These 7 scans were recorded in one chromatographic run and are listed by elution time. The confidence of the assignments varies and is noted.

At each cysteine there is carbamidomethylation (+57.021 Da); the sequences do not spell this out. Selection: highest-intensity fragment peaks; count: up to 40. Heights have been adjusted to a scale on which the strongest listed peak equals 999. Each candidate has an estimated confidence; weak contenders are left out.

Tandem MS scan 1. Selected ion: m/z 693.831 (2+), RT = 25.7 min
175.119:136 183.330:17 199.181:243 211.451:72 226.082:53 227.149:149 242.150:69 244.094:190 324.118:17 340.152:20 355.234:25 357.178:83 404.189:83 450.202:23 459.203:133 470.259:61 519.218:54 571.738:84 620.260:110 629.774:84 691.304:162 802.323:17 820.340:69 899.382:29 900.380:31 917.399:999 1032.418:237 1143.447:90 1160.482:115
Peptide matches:
1. ILQDPEATDNDR	0.99
Monoisotopic mass: 1385.6423 Da; Backbone bonds with an ion: 9 of 11; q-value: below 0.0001
Ions assigned:
175.119 136 y1
183.330 17 n/a
199.181 243 a2
211.451 72 n/a
226.082 53 n/a
227.149 149 n/a
242.150 69 int LQ
244.094 190 int QD
324.118 17 n/a
340.152 20 n/a
355.234 25 b3
357.178 83 int LQD
404.189 83 y3
450.202 23 y8-H2O++
459.203 133 y8++
470.259 61 b4
519.218 54 y4
571.738 84 y10-H2O++
620.260 110 y5
629.774 84 n/a
691.304 162 y6
802.323 17 y7-H2O
820.340 69 y7
899.382 29 y8-H2O
900.380 31 y8-NH3
917.399 999 y8
1032.418 237 y9
1143.447 90 y10-NH3
1160.482 115 y10

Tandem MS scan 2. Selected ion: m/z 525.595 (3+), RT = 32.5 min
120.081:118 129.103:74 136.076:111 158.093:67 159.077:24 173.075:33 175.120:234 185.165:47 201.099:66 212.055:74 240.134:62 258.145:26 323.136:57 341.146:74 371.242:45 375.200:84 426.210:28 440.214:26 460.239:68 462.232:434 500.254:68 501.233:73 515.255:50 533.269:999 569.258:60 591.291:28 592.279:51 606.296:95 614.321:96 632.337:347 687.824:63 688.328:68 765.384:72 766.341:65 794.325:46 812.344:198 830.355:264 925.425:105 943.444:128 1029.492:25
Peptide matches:
1. EAEKEAGDIVASAER	0.90
Monoisotopic mass: 1573.7584 Da; Backbone bonds with an ion: 6 of 14; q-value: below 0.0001
Ions assigned:
120.081 118 n/a
129.103 74 n/a
136.076 111 n/a
158.093 67 y1-NH3
159.077 24 int AS
173.075 33 n/a
175.120 234 y1
185.165 47 n/a
201.099 66 n/a
212.055 74 n/a
240.134 62 int EK-H2O
258.145 26 int EK
323.136 57 n/a
341.146 74 n/a
371.242 45 n/a
375.200 84 y3
426.210 28 n/a
440.214 26 b4-H2O
460.239 68 n/a
462.232 434 y4
500.254 68 n/a
501.233 73 n/a
515.255 50 y5-H2O
533.269 999 y5
569.258 60 b5-H2O
591.291 28 n/a
592.279 51 b12-NH3++
606.296 95 n/a
614.321 96 n/a
632.337 347 y6
687.824 63 n/a
688.328 68 n/a
765.384 72 n/a
766.341 65 n/a
794.325 46 n/a
812.344 198 b8-H2O
830.355 264 b8
925.425 105 b9-H2O
943.444 128 b9
1029.492 25 n/a

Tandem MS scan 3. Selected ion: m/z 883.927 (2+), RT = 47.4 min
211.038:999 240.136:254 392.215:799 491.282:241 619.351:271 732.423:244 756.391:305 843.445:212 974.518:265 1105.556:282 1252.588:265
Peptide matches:
1. GSLEQM(ox)MNQLQVSGTK	0.80
2. GSLEQMM(ox)NQLQVSGTK	0.10
Same sequence; the site is what is uncertain.
Ions assigned, taking the likeliest candidate:
211.038 999 n/a
240.136 254 b3-H2O
392.215 799 y4
491.282 241 y5
619.351 271 y6
732.423 244 y7
756.391 305 n/a
843.445 212 y8-NH3
974.518 265 y9
1105.556 282 y10
1252.588 265 y11

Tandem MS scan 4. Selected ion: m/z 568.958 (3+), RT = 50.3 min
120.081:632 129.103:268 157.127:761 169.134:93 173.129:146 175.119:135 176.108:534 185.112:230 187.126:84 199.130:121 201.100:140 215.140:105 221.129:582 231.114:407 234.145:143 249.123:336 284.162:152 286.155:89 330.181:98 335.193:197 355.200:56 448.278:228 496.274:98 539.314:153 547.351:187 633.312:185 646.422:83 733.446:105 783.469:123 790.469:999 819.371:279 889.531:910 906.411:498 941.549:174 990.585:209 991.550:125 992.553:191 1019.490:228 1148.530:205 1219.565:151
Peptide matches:
1. AISTLAELSGESSFHR	0.90
Monoisotopic mass: 1703.8479 Da; Backbone bonds with an ion: 7 of 15; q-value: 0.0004
Ions assigned:
120.081 632 F immonium
129.103 268 n/a
157.127 761 n/a
169.134 93 n/a
173.129 146 n/a
175.119 135 y1
176.108 534 n/a
185.112 230 n/a
187.126 84 n/a
199.130 121 n/a
201.100 140 n/a
215.140 105 n/a
221.129 582 n/a
231.114 407 n/a
234.145 143 n/a
249.123 336 n/a
284.162 152 n/a
286.155 89 n/a
330.181 98 n/a
335.193 197 n/a
355.200 56 b4-H2O
448.278 228 n/a
496.274 98 n/a
539.314 153 b6-H2O
547.351 187 n/a
633.312 185 y5
646.422 83 n/a
733.446 105 n/a
783.469 123 n/a
790.469 999 n/a
819.371 279 y7
889.531 910 n/a
906.411 498 y8
941.549 174 n/a
990.585 209 n/a
991.550 125 n/a
992.553 191 n/a
1019.490 228 y9
1148.530 205 y10
1219.565 151 y11
Likely interfering peptide: FTVGSVVLTSK [z=2] - y2 234.145, b2 249.123, y3 335.193, y4 448.278, y7 733.446, y8 790.469, y9 889.531, y10 990.585, b10 991.550

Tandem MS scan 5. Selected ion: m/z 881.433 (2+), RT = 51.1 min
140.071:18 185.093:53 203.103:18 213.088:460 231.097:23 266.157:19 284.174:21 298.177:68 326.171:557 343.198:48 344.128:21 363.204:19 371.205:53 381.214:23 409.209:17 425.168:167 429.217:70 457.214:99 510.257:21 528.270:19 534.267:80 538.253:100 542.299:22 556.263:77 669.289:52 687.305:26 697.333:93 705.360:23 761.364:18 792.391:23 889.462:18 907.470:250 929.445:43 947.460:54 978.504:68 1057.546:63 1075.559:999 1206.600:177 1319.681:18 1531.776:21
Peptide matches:
1. ETPDLMPAPIYYSHK	0.99
Monoisotopic mass: 1760.8444 Da; Backbone bonds with an ion: 10 of 14; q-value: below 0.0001
Ions assigned:
140.071 18 n/a
185.093 53 n/a
203.103 18 a2
213.088 460 b2-H2O
231.097 23 b2
266.157 19 n/a
284.174 21 y2
298.177 68 n/a
326.171 557 int PDL
343.198 48 n/a
344.128 21 n/a
363.204 19 n/a
371.205 53 y3
381.214 23 n/a
409.209 17 n/a
425.168 167 b4-H2O
429.217 70 n/a
457.214 99 int PDLM
510.257 21 n/a
528.270 19 a5
534.267 80 y4
538.253 100 b5-H2O
542.299 22 int PAPIY
556.263 77 b5
669.289 52 b6-H2O
687.305 26 b6
697.333 93 y5
705.360 23 int PAPIYY
761.364 18 int PIYYSH
792.391 23 n/a
889.462 18 y7-H2O
907.470 250 y7
929.445 43 n/a
947.460 54 n/a
978.504 68 y8
1057.546 63 y9-H2O
1075.559 999 y9
1206.600 177 y10
1319.681 18 y11
1531.776 21 y13

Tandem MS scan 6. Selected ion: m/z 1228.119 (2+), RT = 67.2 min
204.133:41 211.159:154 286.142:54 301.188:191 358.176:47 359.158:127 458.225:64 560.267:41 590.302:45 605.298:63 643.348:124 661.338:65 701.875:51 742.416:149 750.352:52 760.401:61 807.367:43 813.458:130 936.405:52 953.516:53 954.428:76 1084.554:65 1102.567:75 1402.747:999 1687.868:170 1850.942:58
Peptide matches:
1. ATGEVFYGEVPPYSVVVAGTMPGK	0.90
Monoisotopic mass: 2454.2141 Da; Backbone bonds with an ion: 11 of 23; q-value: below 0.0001
Ions assigned:
204.133 41 y2
211.159 154 n/a
286.142 54 int GEV
301.188 191 y3
358.176 47 int PPY
359.158 127 b4
458.225 64 b5
560.267 41 n/a
590.302 45 y6
605.298 63 b6
643.348 124 int PPYSVV
661.338 65 y7
701.875 51 y14++
742.416 149 y15-H2O++
750.352 52 b7-H2O
760.401 61 y8
807.367 43 b8-H2O
813.458 130 n/a
936.405 52 b9-H2O
953.516 53 n/a
954.428 76 b9
1084.554 65 n/a
1102.567 75 n/a
1402.747 999 y14
1687.868 170 y17
1850.942 58 y18

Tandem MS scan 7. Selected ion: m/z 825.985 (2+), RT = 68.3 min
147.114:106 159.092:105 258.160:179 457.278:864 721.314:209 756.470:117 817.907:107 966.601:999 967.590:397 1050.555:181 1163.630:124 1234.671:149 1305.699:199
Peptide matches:
1. WVTGLQPLSVIPGGVK	0.90
Monoisotopic mass: 1649.9505 Da; Backbone bonds with an ion: 4 of 15; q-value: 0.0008
Ions assigned:
147.114 106 y1
159.092 105 W immonium
258.160 179 a2
457.278 864 y5
721.314 209 n/a
756.470 117 y8
817.907 107 n/a
966.601 999 y10
967.590 397 n/a
1050.555 181 n/a
1163.630 124 n/a
1234.671 149 n/a
1305.699 199 n/a

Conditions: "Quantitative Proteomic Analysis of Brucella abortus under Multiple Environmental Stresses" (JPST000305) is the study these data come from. The sample was sourced from Brucella abortus. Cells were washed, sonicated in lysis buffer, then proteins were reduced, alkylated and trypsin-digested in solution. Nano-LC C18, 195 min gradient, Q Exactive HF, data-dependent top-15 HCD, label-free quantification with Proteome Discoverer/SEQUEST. Sample details: strain: 104-M; material: cells. The digestion used trypsin.